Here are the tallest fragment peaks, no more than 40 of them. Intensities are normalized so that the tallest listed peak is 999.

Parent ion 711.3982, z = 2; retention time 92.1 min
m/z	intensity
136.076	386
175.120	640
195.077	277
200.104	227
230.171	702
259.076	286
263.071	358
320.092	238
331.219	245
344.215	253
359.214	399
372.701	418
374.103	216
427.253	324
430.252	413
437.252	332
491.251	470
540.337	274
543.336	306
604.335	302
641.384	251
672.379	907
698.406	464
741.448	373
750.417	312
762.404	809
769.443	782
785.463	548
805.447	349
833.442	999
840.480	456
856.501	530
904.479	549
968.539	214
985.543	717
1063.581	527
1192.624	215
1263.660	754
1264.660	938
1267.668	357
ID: [TMT6plex]-EAIELAEYVR
Certainty: 99%
Chemical formula: C61[13C]4H105N14[15N]O20
Mass error: +3.8 ppm
Share of listed intensity explained: 38%
Cleavages seen: 8 of 9
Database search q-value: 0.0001
Species: Desulfitobacterium hafniense
Measured neutral mass: 1420.782 Da
Residues the ladder does not order: Y8-V9
Marked peaks: 136.08: Y immonium, 175.12: y1, 230.17: whole tag, 331.22: a1, 359.21: b1, 430.25: b2, 437.25: y3, 543.34: b3, 672.38: b4, 750.42: y6, 785.46: b5, 856.50: b6, 985.54: b7, 1063.58: y9

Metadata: Organism: Desulfitobacterium hafniense DCB-2. Sample conditions: strain: DCB-2; material: cells; extract: OFF-Gel peptide fraction; fraction: 01. Digest: trypsin. Fragment spectra were generated by HCD and measured on Orbitrap Fusion Lumos.